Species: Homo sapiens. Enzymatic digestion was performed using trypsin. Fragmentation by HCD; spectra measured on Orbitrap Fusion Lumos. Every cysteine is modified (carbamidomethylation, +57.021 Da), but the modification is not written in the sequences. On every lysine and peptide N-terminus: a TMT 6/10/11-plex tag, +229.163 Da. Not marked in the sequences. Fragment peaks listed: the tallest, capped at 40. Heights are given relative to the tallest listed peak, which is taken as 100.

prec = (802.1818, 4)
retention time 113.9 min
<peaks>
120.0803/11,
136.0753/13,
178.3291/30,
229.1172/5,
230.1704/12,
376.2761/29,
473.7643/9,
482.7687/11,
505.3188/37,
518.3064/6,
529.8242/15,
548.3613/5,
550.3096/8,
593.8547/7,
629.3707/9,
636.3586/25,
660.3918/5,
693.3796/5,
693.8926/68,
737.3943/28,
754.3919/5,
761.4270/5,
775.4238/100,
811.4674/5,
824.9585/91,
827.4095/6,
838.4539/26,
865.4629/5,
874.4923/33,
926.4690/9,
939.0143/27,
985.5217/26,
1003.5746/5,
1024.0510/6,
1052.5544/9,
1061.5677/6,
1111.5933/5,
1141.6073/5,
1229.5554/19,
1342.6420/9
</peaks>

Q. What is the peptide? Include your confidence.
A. IKWGDAGAEYVVESTGVFTTMEK
Certainty: very high, 99%
Lower-ranked matches: none in contention

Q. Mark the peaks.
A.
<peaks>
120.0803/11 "imm F",
136.0753/13 "imm Y",
178.3291/30 "unknown",
229.1172/5 "VE internal",
230.1704/12 "tag ion",
376.2761/29 "y1",
473.7643/9 "unknown",
482.7687/11 "unknown",
505.3188/37 "y2",
518.3064/6 "unknown",
529.8242/15 "b5²⁺",
548.3613/5 "unknown",
550.3096/8 "unknown",
593.8547/7 "b7²⁺",
629.3707/9 "b8²⁺",
636.3586/25 "y3",
660.3918/5 "unknown",
693.3796/5 "unknown",
693.8926/68 "b9²⁺",
737.3943/28 "unknown",
754.3919/5 "unknown",
761.4270/5 "unknown",
775.4238/100 "b10²⁺",
811.4674/5 "unknown",
824.9585/91 "b11²⁺",
827.4095/6 "unknown",
838.4539/26 "y5",
865.4629/5 "unknown",
874.4923/33 "b12²⁺",
926.4690/9 "unknown",
939.0143/27 "b13²⁺",
985.5217/26 "y6",
1003.5746/5 "unknown",
1024.0510/6 "b15-H2O²⁺",
1052.5544/9 "b16-H2O²⁺",
1061.5677/6 "b16²⁺",
1111.5933/5 "unknown",
1141.6073/5 "y8",
1229.5554/19 "unknown",
1342.6420/9 "unknown"
</peaks>

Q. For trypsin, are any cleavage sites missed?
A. Yes: after K2 (1 in all).

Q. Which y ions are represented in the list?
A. y1, y2, y3, y5, y6 and y8.

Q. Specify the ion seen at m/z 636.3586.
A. The m/z 636.3586 peak is y3, meaning the last 3 residues (MEK), charge 1+.